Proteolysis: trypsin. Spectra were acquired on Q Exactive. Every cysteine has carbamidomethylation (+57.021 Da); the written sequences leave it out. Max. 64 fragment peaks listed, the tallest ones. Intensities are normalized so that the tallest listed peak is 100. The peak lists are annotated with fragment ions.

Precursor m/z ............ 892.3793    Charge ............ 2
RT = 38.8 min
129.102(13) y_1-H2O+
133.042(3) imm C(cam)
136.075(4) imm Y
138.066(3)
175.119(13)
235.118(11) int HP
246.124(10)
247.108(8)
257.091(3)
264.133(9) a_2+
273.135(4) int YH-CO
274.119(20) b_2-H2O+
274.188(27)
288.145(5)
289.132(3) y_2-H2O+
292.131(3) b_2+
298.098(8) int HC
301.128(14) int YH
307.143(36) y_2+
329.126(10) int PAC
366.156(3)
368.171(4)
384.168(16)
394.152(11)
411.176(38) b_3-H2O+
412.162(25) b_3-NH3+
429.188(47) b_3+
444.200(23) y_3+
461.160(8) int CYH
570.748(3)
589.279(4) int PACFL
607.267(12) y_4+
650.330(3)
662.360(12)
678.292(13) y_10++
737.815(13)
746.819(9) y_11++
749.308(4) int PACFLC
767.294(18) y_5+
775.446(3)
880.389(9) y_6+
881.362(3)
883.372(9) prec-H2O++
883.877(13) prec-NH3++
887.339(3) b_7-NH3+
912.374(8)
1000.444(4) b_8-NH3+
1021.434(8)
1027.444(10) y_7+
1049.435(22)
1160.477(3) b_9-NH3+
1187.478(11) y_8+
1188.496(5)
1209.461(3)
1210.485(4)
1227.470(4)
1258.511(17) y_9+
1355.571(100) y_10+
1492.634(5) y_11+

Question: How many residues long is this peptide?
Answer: 13 residues long.

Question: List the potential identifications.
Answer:
- QYHPACFLCYHCK (99%)

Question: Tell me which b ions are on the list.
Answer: b2 and b3.